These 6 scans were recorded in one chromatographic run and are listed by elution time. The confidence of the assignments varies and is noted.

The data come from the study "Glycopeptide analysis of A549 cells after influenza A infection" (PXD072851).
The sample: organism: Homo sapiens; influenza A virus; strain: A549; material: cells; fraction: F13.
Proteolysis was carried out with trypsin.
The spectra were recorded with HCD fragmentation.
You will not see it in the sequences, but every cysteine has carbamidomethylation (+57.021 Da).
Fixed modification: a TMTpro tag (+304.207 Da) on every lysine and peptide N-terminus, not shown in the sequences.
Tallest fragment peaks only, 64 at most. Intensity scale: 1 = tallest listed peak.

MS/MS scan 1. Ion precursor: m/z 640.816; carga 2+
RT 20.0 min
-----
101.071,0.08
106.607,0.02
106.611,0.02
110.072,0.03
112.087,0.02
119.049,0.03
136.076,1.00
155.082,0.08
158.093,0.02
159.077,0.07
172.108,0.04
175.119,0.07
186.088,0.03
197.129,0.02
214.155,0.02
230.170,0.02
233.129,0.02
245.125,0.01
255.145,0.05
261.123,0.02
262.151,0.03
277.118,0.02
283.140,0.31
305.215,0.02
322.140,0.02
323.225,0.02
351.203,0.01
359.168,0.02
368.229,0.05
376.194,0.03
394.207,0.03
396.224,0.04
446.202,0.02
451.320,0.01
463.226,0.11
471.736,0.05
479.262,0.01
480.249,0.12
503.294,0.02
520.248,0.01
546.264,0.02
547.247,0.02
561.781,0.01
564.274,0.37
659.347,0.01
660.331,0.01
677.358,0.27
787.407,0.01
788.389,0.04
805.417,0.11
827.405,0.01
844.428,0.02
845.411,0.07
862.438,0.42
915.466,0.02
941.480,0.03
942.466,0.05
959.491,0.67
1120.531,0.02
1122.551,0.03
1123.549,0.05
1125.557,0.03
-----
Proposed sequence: no peptide assigned

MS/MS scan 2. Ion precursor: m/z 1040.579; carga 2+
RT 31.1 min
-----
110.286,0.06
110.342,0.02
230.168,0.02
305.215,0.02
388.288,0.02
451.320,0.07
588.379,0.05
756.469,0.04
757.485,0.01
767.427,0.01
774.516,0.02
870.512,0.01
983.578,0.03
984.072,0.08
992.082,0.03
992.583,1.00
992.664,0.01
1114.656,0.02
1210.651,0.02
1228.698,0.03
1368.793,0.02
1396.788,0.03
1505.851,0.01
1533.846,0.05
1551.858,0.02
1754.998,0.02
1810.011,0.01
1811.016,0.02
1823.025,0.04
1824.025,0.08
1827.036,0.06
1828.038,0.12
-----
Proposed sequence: no peptide assigned

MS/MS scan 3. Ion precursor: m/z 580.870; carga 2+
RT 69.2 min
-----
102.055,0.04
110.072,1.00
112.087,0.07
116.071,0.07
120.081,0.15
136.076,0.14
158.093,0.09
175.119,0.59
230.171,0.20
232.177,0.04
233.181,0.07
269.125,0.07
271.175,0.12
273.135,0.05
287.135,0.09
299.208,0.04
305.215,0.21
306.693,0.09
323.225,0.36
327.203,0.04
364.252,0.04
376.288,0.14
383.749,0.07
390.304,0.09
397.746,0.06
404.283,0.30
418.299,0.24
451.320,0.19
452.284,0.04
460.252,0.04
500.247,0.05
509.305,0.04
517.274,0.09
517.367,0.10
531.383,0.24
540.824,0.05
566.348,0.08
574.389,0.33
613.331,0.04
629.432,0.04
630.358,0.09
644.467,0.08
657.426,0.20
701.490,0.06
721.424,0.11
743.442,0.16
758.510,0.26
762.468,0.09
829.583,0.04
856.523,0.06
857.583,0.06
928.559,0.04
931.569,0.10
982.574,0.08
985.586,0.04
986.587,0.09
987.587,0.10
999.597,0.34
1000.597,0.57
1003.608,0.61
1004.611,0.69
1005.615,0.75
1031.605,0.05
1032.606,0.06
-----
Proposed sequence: LLIGLGDR
Posterior probability: 0.80
What each peak is: 175.119 is y1, 460.252 is y4, 517.274 is y5, 630.358 is y6, 743.442 is y7, 418.299 is b1, 531.383 is b2, 644.467 is b3, 701.490 is b4, 158.093 is y1-NH3, 500.247 is y5-NH3, 613.331 is y6-NH3, 390.304 is a1, 112.087 is imm R-NH3, 305.215 is cleaved tag

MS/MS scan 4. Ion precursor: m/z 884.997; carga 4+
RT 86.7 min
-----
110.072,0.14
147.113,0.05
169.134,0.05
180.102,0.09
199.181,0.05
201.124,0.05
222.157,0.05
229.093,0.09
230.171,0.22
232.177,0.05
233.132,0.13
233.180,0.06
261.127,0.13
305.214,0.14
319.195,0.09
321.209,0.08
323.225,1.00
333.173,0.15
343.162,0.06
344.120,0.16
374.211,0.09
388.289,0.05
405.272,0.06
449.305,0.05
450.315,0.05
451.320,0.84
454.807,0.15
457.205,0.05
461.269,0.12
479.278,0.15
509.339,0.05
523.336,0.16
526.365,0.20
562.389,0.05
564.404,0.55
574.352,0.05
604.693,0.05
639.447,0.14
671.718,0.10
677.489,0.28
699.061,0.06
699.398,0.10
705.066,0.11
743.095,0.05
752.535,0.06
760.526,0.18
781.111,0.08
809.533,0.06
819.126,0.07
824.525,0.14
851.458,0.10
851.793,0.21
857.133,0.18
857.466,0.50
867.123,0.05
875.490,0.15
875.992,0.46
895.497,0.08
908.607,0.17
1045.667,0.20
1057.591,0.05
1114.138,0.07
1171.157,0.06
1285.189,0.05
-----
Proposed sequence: unassigned

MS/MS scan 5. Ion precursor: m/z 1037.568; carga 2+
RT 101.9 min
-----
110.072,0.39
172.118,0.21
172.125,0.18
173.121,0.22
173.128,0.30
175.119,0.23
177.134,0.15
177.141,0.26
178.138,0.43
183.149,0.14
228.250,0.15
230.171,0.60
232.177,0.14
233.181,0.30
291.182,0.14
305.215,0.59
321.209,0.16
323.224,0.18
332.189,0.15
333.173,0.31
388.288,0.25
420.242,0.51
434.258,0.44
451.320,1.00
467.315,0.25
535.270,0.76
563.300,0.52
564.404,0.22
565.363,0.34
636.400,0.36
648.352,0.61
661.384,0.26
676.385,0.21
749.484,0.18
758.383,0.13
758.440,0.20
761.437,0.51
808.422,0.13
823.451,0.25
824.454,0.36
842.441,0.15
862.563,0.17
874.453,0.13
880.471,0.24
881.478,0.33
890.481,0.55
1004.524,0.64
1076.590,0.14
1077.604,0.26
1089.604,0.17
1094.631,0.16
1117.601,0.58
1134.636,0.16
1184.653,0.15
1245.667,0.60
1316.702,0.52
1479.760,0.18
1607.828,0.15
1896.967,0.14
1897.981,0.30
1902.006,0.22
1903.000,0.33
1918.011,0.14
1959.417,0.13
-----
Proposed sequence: DDLLENLQSYQK
Posterior probability: 0.95
Chemical formula: C79[13C]14H150N18[15N]4O30 | Calculated mass: 2073.1239 Da | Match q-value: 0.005 | Organism: Influenza A | Residues whose order the peaks leave open: S9-Q11
What each peak is: 451.320 is y1, 1184.653 is y7, 420.242 is b1, 535.270 is b2, 648.352 is b3, 761.437 is b4, 890.481 is b5, 1004.524 is b6, 1117.601 is b7, 1245.667 is b8, 305.215 is cleaved tag

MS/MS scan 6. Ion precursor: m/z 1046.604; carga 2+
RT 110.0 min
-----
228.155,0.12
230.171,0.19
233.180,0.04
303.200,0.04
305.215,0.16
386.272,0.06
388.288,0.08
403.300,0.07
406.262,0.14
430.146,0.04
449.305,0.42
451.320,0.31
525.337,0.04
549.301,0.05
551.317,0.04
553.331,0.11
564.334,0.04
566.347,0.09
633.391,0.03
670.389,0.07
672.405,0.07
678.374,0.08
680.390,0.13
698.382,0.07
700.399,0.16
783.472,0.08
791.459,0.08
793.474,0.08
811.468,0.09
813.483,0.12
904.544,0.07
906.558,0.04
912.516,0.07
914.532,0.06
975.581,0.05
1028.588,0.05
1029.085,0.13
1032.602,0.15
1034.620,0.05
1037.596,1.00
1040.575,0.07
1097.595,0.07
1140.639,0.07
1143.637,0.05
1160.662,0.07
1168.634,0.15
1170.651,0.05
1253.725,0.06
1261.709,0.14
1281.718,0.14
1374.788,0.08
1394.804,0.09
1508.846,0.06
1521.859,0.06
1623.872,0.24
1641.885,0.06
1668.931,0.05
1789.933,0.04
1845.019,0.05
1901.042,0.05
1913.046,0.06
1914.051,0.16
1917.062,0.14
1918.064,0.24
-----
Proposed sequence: TFFLTQGSLLNDK
Posterior probability: 0.99
Chemical formula: C84[13C]14H156N18[15N]4O27 | Calculated mass: 2091.1861 Da | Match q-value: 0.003 | Organism: Influenza A | Residues whose order the peaks leave open: Q6-S8
What each peak is: 451.320 is y1, 566.347 is y2, 680.390 is y3, 793.474 is y4, 906.558 is y5, 406.262 is b1, 553.331 is b2, 700.399 is b3, 813.483 is b4, 914.532 is b5, 1641.885 is b12, 975.581 is y6-H2O, 1032.602 is y7-H2O, 1160.662 is y8-H2O, 1261.709 is y9-H2O, 1374.788 is y10-H2O, 1521.859 is y11-H2O, 1668.931 is y12-H2O, 1168.634 is b8-H2O, 1281.718 is b9-H2O, 1394.804 is b10-H2O, 1508.846 is b11-H2O, 1623.872 is b12-H2O, 525.337 is a2, 672.405 is a3, 1037.596 is prec-H2O²⁺, 305.215 is cleaved tag